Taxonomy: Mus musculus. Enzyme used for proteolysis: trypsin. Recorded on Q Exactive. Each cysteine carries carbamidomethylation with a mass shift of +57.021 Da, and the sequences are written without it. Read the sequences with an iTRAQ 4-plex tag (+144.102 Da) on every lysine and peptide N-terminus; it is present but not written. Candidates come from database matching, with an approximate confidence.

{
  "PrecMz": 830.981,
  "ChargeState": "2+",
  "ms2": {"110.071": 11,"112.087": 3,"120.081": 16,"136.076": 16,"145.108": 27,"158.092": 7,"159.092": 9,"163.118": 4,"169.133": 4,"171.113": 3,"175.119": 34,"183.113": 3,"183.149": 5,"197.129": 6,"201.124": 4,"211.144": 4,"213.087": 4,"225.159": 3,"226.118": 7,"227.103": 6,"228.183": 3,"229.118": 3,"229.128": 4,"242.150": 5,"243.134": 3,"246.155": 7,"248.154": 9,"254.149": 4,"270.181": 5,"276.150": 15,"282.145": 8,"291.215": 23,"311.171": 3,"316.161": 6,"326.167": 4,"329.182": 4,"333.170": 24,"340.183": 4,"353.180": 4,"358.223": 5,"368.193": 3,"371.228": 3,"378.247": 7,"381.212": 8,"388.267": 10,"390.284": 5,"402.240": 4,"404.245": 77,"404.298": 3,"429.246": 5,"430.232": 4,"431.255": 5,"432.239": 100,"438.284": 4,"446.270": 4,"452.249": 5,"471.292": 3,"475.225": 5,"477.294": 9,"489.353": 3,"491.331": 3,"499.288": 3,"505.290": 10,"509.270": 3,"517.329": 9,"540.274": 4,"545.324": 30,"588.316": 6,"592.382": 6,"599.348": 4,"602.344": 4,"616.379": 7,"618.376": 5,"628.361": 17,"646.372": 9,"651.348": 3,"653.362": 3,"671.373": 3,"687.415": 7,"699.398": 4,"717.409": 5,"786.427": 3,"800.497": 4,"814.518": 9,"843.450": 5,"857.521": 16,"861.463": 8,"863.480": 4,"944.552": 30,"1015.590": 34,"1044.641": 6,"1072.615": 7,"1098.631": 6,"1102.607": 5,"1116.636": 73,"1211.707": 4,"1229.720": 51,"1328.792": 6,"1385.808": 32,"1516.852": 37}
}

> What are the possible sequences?
- MGVITASGLAGLLSAR (high)

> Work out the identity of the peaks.
175.119 -> y1, 246.155 -> y2, 446.270 -> y4, 616.379 -> y6, 687.415 -> y7, 800.497 -> y8, 857.521 -> y9, 944.552 -> y10, 1015.590 -> y11, 1116.636 -> y12, 1229.720 -> y13, 1385.808 -> y15, 276.150 -> b1, 333.170 -> b2, 432.239 -> b3, 545.324 -> b4, 646.372 -> b5, 717.409 -> b6, 861.463 -> b8, 1102.607 -> b11, 158.092 -> y1-NH3, 229.128 -> y2-NH3, 316.161 -> y3-NH3, 429.246 -> y4-NH3, 599.348 -> y6-NH3, 499.288 -> y11-H2O++, 1098.631 -> y12-H2O, 1211.707 -> y13-H2O, 628.361 -> b5-H2O, 699.398 -> b6-H2O, 786.427 -> b7-H2O, 843.450 -> b8-H2O, 248.154 -> a1, 404.245 -> a3, 517.329 -> a4, 618.376 -> a5, 171.113 -> int GL, 183.113 -> int LS-H2O, 201.124 -> int LS, 242.150 -> int GLA, 270.181 -> int GVI, 329.182 -> int ASGL, 371.228 -> int GVIT, 112.087 -> Imm-R-NH3, 145.108 -> cleaved tag

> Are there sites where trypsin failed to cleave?
The peptide contains none.